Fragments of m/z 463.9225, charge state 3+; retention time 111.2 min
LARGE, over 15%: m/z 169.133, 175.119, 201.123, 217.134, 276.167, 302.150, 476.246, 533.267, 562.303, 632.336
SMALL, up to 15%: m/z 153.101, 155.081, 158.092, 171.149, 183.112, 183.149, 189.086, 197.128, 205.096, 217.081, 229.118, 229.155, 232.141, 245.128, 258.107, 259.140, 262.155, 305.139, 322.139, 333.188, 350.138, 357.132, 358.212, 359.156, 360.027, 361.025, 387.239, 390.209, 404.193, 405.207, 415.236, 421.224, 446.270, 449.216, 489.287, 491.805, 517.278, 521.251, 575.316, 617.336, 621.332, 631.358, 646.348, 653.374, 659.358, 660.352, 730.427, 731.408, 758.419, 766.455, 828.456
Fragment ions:
155.081	int. GP
158.092	y1-NH3
169.133	int. PV-CO
175.119	y1
197.128	int. PV
205.096	b2
217.134	int. PF-CO
245.128	int. PF
258.107	int. GAE
259.140	y2-NH3
276.167	y2
302.150	b3
358.212	int. PFL
359.156	int. GAET
405.207	y3
415.236	int. GPFL
421.224	a4
449.216	b4
476.246	y4
533.267	y5
562.303	b5
631.358	a6
632.336	y6
659.358	b6
730.427	a7
731.408	y7
758.419	b7
828.456	y8
Assignment: FGPFLPVVGAETR 99%
Mods: none | Matched intensity: 77% | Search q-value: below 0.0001 | Taxon: Ruegeria pomeroyi | Order taken from the database: F1-G2

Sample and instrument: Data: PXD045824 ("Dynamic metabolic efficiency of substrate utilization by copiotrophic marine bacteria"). The study's record names Alteromonas macleodii and Ruegeria pomeroyi DSS-3. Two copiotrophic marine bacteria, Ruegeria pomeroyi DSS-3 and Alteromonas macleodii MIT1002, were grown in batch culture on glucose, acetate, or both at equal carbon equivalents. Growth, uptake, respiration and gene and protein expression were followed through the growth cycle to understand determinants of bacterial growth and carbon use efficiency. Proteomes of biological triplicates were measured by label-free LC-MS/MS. Proteolysis: trypsin. The instrument used was Orbitrap Fusion.